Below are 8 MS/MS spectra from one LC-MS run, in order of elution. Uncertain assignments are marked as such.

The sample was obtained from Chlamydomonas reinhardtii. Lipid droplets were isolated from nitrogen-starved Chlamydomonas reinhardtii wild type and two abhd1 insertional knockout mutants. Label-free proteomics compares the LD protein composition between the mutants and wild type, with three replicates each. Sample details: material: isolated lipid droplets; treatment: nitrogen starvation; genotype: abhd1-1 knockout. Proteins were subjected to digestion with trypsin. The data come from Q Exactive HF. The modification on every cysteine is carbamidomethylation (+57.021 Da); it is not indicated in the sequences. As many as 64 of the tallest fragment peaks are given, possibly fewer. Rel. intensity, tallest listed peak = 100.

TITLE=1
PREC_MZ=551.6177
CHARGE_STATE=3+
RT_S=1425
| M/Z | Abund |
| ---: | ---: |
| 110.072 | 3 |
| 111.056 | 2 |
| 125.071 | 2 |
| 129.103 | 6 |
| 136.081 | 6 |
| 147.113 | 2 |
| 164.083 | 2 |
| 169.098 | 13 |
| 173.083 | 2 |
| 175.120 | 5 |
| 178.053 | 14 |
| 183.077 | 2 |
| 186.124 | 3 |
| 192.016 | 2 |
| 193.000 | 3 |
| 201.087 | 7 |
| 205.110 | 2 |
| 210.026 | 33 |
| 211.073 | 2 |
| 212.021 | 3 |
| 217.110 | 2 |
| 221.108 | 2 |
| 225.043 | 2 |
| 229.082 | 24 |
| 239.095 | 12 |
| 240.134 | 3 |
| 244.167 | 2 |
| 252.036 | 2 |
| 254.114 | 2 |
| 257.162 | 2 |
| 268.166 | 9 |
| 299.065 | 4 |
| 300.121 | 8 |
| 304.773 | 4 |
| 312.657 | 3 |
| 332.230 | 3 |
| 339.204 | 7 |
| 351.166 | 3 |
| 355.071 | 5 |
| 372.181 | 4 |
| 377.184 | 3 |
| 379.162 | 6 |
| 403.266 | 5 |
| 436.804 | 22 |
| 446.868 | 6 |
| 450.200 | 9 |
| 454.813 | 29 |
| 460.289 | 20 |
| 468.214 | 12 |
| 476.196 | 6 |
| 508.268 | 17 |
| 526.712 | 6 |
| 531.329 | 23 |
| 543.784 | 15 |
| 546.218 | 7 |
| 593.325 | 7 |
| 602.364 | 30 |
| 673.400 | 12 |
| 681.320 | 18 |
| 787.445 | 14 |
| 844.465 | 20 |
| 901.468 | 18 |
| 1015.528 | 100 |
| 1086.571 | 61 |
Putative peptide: [Acetyl]-ADAPAVAGGGGGGAAAGAGKK, fair
Peak labels: [(1015.528, "y(14)"), (1086.571, "y(15)"), (602.364, "y(7)"), (229.082, "b(2)"), (531.329, "y(6)"), (460.289, "y(5)"), (844.465, "y(11)"), (508.268, "y(14)^2+"), (543.784, "y(15)^2+"), (787.445, "y(10)"), (169.098, "int AP"), (468.214, "b(5)"), (673.400, "y(8)"), (268.166, "int PAV"), (450.200, "b(5)-H2O"), (300.121, "b(3)"), (201.087, "a(2)"), (339.204, "int APAV"), (593.325, "y(16)^2+"), (129.103, "y(1)-H2O"), (379.162, "b(4)-H2O"), (403.266, "y(4)"), (240.134, "int APA"), (186.124, "int GK"), (332.230, "y(3)"), (211.073, "b(2)-H2O"), (147.113, "y(1)"), (257.162, "int AGK")]

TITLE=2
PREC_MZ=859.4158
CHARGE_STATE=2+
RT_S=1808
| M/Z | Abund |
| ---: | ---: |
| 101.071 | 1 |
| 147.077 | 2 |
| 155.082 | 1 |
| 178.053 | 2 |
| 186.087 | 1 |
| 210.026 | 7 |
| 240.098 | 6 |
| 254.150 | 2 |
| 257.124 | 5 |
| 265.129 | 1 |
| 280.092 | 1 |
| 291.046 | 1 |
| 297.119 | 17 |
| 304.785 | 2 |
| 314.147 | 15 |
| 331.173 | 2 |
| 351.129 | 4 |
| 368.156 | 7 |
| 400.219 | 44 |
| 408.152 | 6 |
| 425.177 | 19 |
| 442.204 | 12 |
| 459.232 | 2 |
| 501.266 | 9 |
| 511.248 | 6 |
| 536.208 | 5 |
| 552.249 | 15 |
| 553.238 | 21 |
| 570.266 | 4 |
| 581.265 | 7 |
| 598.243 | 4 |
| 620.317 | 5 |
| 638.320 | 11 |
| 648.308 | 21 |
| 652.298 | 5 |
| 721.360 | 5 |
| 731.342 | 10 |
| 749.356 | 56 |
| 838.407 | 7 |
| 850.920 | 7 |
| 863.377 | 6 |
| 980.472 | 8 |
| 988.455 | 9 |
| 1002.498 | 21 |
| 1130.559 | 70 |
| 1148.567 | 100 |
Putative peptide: QGQQQPAAAAEHTPGVQ, firm
Formula: C71H112N24O26
Peptide ends: one end was not made by the enzyme
Order not shown by the fragments: Q1-G2, P6-A7, A10-E11, P14-V16
Peak labels: [(1148.567, "y(12)"), (1130.559, "y(12)-H2O"), (749.356, "y(7)-H2O"), (400.219, "y(4)"), (553.238, "b(5)-NH3"), (425.177, "b(4)-NH3"), (297.119, "b(3)-NH3"), (552.249, "b(5)-H2O"), (314.147, "b(3)"), (442.204, "b(4)"), (638.320, "y(6)"), (501.266, "y(5)"), (980.472, "y(10)"), (838.407, "y(8)"), (368.156, "int EHT"), (511.248, "int PAAAAE"), (257.124, "int QQ"), (620.317, "y(6)-H2O"), (570.266, "b(5)"), (147.077, "y(1)"), (254.150, "int PGV"), (101.071, "a(1)"), (186.087, "b(2)"), (155.082, "int PG")]

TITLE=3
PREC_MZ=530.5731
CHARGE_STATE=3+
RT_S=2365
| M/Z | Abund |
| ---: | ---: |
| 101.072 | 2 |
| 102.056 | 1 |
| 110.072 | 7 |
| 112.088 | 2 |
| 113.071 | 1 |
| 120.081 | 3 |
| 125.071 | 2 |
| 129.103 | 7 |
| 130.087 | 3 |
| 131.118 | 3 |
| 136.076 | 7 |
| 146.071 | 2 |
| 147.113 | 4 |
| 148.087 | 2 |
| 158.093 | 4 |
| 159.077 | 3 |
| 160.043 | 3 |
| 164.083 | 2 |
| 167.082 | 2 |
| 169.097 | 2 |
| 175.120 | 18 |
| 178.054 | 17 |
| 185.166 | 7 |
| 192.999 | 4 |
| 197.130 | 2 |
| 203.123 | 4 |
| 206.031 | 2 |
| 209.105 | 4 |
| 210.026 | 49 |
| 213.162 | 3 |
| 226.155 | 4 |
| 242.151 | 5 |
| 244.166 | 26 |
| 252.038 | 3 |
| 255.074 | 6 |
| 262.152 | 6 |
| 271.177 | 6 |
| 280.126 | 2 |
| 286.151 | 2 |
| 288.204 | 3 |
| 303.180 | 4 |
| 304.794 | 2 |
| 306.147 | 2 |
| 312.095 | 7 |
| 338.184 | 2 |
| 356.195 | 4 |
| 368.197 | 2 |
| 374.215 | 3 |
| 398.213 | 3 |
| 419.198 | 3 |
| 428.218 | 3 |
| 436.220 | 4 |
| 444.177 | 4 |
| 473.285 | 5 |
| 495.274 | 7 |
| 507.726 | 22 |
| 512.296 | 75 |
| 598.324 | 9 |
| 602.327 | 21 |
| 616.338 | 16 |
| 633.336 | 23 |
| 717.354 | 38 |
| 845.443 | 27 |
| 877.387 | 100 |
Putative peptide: LQMMAHCDEVQAR with an M+1 precursor, good
Formula: C63H105N21O21S3
Order not shown by the fragments: L1-Q2, M3-A5, Q11-A12
Peak labels: [(877.387, "y(7)"), (717.354, "y(6)"), (507.726, "y(8)^2+"), (602.327, "y(5)"), (175.120, "y(1)"), (110.072, "immonium H"), (473.285, "y(4)"), (242.151, "b(2)"), (158.093, "y(1)-NH3"), (428.218, "int EVQA"), (374.215, "y(3)"), (112.088, "immonium R-NH3"), (101.072, "immonium Q"), (102.056, "immonium E")]

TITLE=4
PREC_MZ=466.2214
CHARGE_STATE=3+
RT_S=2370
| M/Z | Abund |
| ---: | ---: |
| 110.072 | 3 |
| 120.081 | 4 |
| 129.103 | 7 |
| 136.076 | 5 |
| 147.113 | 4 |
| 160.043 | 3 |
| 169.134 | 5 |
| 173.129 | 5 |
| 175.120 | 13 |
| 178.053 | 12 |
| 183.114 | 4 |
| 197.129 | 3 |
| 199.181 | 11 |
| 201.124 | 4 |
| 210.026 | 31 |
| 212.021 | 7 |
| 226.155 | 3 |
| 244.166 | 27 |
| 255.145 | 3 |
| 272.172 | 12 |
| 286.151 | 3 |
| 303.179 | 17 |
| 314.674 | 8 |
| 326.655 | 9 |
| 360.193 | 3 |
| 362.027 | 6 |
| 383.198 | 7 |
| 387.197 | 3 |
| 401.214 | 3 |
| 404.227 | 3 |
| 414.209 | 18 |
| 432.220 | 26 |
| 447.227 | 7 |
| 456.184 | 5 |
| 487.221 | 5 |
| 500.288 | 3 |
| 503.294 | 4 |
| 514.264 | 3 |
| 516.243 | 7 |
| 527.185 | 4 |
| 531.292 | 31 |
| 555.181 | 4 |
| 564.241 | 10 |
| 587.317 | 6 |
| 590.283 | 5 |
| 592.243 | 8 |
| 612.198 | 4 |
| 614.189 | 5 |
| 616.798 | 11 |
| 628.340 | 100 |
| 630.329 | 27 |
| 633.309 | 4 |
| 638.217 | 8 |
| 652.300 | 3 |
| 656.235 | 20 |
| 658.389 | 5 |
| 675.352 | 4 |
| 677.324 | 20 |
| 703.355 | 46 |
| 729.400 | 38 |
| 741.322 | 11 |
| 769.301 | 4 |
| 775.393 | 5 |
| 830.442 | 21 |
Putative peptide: M[Oxidation]QADATLPVEQR and a sodium ion in place of a proton (+21.982 Da), position not fixed by the fragments, good
Peak labels: [(628.340, "y(5)"), (531.292, "y(4)"), (432.220, "y(3)"), (656.235, "b(6)"), (414.209, "y(3)-H2O"), (303.179, "y(2)"), (175.120, "y(1)"), (616.798, "y(11)-NH3^2+"), (314.674, "y(5)^2+"), (638.217, "b(6)-H2O"), (555.181, "b(5)"), (514.264, "y(4)-NH3"), (286.151, "y(2)-NH3")]

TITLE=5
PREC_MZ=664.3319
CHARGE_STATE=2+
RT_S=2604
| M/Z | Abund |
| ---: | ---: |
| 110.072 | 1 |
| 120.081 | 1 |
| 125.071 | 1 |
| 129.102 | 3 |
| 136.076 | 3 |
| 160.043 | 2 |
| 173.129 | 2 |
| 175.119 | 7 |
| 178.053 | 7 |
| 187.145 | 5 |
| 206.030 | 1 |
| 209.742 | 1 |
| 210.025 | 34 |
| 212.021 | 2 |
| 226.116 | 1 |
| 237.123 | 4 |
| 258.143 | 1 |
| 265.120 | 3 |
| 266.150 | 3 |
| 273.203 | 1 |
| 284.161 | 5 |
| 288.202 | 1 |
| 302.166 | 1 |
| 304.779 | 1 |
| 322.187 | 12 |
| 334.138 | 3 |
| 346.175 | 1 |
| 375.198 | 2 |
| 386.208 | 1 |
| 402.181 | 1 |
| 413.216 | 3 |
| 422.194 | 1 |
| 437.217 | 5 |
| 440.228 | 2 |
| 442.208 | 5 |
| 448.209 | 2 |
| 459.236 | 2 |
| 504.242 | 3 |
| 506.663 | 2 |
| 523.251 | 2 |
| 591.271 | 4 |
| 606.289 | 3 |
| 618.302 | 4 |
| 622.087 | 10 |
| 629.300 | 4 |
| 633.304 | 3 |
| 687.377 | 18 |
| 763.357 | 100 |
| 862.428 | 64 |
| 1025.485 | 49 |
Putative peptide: LSTYVTASEAER with an M+1 precursor, firm
Formula: C56H91N15O22
Order not shown by the fragments: L1-T3, T6-A7, A10-E11
Peak labels: [(763.357, "y(7)"), (862.428, "y(8)"), (1025.485, "y(9)"), (175.119, "y(1)"), (284.161, "b(3)-H2O"), (591.271, "y(5)"), (237.123, "int TY-CO"), (265.120, "int TY"), (504.242, "y(4)"), (136.076, "immonium Y"), (173.129, "a(2)"), (375.198, "y(3)"), (302.166, "b(3)")]

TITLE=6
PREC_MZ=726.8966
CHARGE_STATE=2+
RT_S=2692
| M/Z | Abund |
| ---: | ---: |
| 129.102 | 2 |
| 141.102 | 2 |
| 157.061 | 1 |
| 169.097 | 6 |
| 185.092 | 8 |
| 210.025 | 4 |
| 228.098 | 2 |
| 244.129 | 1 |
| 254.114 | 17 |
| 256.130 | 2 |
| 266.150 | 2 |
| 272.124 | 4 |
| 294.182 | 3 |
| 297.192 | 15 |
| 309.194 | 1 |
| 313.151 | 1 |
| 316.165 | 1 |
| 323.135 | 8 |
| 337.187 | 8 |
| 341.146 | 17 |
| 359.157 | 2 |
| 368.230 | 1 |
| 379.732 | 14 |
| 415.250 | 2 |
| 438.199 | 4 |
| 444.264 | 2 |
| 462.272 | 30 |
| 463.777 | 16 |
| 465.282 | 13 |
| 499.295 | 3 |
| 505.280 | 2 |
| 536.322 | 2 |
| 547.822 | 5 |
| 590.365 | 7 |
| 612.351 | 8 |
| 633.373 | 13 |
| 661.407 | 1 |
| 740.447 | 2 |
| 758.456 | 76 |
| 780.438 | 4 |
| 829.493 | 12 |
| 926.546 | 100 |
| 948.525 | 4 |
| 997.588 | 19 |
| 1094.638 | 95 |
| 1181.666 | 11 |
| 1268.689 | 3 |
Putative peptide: [Acetyl]-AASSPAPAPAKPAFK, good
Formula: C67H105N17O19
Order not shown by the fragments: A1-A2, P12-A13, F14-K15
Peak labels: [(926.546, "y(9)"), (1094.638, "y(11)"), (758.456, "y(7)"), (462.272, "y(4)"), (997.588, "y(10)"), (254.114, "b(3)-H2O"), (341.146, "b(4)-H2O"), (463.777, "y(9)^2+"), (297.192, "int PAK"), (379.732, "y(7)^2+"), (465.282, "int PAPAK"), (829.493, "y(8)"), (1181.666, "y(12)"), (337.187, "int PAPA"), (185.092, "b(2)"), (612.351, "int PAKPAF"), (590.365, "y(5)"), (169.097, "int PA"), (547.822, "y(11)^2+"), (272.124, "b(3)"), (438.199, "b(5)-H2O"), (294.182, "y(2)"), (499.295, "y(10)^2+"), (141.102, "int PA-CO"), (256.130, "int SPA"), (129.102, "y(1)-H2O"), (266.150, "int PAP"), (444.264, "y(4)-H2O"), (359.157, "b(4)"), (505.280, "int PAPAPA"), (415.250, "y(8)^2+"), (316.165, "int PAF"), (368.230, "int APAK"), (244.129, "a(3)"), (661.407, "y(6)")]

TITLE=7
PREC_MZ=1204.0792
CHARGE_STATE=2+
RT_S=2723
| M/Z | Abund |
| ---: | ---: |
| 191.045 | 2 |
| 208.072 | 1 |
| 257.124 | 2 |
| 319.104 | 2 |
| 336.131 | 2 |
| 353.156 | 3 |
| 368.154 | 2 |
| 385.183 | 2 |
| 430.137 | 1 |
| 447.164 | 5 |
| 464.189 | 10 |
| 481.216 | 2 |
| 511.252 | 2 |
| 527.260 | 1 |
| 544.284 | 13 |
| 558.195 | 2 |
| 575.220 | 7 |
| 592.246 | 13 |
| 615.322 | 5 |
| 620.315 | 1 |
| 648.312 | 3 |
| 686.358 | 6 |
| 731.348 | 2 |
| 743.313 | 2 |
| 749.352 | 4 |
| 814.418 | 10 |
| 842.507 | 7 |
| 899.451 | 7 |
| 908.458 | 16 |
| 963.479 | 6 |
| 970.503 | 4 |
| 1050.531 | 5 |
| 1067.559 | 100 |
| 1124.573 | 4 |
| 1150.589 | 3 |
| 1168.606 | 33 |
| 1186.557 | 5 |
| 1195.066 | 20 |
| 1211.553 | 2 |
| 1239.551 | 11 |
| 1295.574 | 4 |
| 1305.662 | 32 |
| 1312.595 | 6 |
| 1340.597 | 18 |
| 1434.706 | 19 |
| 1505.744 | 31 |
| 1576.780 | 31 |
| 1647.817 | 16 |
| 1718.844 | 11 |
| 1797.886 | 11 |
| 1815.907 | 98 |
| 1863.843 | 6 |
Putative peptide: unassigned

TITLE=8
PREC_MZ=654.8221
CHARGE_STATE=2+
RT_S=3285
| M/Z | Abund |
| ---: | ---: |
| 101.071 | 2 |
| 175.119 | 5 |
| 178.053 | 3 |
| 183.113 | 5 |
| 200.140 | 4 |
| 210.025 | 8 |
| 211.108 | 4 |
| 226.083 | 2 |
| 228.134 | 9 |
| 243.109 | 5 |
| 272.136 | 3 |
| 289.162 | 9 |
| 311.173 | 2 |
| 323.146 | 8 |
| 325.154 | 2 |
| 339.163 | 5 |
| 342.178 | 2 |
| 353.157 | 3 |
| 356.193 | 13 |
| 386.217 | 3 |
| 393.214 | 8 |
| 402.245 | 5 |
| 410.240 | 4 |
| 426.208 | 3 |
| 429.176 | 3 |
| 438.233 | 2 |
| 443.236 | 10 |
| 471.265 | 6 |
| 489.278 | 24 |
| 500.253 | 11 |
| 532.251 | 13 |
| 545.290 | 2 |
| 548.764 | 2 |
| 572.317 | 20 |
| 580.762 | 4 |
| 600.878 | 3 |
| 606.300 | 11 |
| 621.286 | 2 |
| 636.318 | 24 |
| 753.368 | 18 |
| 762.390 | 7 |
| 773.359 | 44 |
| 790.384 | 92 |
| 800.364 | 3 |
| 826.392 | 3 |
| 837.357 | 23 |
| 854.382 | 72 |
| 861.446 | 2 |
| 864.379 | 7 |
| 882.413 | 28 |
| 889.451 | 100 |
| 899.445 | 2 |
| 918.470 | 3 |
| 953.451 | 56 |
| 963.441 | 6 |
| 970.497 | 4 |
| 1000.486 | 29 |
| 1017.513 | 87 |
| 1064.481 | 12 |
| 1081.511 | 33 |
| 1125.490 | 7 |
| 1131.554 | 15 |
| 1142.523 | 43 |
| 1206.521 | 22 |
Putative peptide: LNQVW[Dioxidation]M[Oxidation]SINR, good
Formula: C55H89N17O18S
Order not shown by the fragments: L1-N2
Peak labels: [(889.451, "y(7)-CH4SO"), (790.384, "y(6)-CH4SO"), (1017.513, "y(8)-CH4SO"), (854.382, "y(6)"), (953.451, "y(7)"), (1081.511, "y(8)"), (636.318, "y(5)"), (489.278, "y(4)"), (837.357, "y(6)-NH3"), (572.317, "y(5)-CH4SO"), (1131.554, "y(9)-CH4SO"), (356.193, "b(3)"), (532.251, "y(8)-H2O^2+"), (1064.481, "y(8)-NH3"), (228.134, "b(2)"), (289.162, "y(2)"), (471.265, "y(4)-H2O"), (175.119, "y(1)"), (402.245, "y(3)"), (339.163, "b(3)-NH3"), (200.140, "a(2)"), (211.108, "b(2)-NH3"), (272.136, "y(2)-NH3"), (342.178, "int NQV"), (101.071, "immonium Q"), (438.233, "b(4)-NH3")]